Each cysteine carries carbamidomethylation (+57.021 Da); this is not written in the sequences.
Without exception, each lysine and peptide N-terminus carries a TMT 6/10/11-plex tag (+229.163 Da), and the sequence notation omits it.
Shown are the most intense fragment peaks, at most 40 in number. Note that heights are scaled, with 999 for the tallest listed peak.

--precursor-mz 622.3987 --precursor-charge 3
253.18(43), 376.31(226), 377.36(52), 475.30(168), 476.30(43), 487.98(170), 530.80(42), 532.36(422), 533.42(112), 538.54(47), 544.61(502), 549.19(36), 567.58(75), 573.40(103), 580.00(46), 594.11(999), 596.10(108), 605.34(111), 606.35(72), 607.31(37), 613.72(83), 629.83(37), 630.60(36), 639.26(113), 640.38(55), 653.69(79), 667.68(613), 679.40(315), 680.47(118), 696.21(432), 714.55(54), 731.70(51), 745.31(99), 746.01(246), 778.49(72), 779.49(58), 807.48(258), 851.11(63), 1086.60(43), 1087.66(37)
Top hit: HLLQGPVLVFGVK (prob. 99%)
Mods: only the fixed ones | Monoisotopic mass: 1864.1704 Da | Precursor mass error: +2.1 ppm | Intensity explained: 68% | Bonds covered: 5 of 12 | Source protein: Nuclear pore complex protein Nup85 (PAPYR_4953, A0ABQ8UMD2) | Residues: 678-690 | Protein's organism: Paratrimastix pyriformis | Order not shown by the fragments: H1-V7, L8-V9
Fragment matches: 376.31: y1, 377.36: y1 M+1, 475.30: y2, 476.30: y2 M+1, 487.98: b7++, 532.36: y3, 533.42: y3 M+1, 544.61: y8++ or b8++, 594.11: b9++, 667.68: b10++, 679.40: y4, 680.47: y4 M+1, 696.21: b11++, 745.31: b12++

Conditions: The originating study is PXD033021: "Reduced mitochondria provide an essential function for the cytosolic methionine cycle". Organism(s): Paratrimastix pyriformis. The sample: material: cells; tmt channels: differential centrifugation subcellular fractions (LOPIT). Protease for the digest: trypsin. Precursors were fragmented using CID; instrument: Orbitrap Fusion. The fragment scans are low resolution (about ±0.5 m/z).